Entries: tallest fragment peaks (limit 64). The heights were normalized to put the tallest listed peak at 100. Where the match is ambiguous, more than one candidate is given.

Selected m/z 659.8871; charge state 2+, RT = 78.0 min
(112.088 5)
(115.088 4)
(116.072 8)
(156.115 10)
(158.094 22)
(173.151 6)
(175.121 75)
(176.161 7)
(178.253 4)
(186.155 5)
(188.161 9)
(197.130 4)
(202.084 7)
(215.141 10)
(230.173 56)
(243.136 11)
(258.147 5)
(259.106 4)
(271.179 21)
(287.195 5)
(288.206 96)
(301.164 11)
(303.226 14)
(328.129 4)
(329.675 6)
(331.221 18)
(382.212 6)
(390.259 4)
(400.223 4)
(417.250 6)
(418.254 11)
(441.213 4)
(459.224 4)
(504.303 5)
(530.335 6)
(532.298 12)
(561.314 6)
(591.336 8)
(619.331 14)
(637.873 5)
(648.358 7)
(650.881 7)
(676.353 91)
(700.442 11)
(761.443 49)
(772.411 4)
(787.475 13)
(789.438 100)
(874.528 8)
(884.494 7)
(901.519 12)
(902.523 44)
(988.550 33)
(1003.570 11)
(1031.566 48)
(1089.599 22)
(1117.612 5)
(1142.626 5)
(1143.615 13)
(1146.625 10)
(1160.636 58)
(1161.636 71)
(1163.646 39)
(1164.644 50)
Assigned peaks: y1 +R = 175.121, y2 +L = 288.206, y3 +E = 417.250, y4 +L = 530.335, y6 +GL = 700.442, y7 +S = 787.475, y8 +N = 901.519, y9 +S = 988.550, b1 +(tmt)-T = 331.221, b2 +S = 418.254, b3 +N = 532.298, b4 +S = 619.331, b5 +G = 676.353, b6 +L = 789.438, b7 +L = 902.523, b8 +E = 1031.566, y1-NH3 = 158.094, y2-NH3 = 271.179, y3-NH3 = 400.223, y8-NH3 = 884.494, b6-NH3 = 772.411, a1 = 303.226, a2 = 390.259, a3 = 504.303, a4 = 591.336, a5 = 648.358, a6 = 761.443, a7 = 874.528, a8 = 1003.570, prec-H2O²⁺ = 650.881, int(SN) = 202.084, int(LE-CO) = 215.141, int(LE) = 243.136, int(SGL) = 258.147, int(NSG) = 259.106, Imm-R-NH3 = 112.088, cleaved tag = 230.173
Leading candidate: (tmt)-TSNSGLLELR
Confidence in the match: high, 99%
Elemental formula: C53[13C]4H100N15[15N]O19 | Calculated monoisotopic mass: 1317.7455 Da | Bond coverage: 9 of 9 | Organism: Desulfitobacterium hafniense | Termini: one end was not made by the enzyme | Order taken from the database: none

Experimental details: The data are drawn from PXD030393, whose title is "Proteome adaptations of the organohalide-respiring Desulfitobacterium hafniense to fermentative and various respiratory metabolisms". In terms of species, the sample is from Desulfitobacterium hafniense DCB-2. Conditions of this sample: strain: DCB-2; material: cells; extract: OFF-Gel peptide fraction; fraction: 07. The sample was digested using trypsin. Spectra from Orbitrap Fusion Lumos, fragmentation method HCD.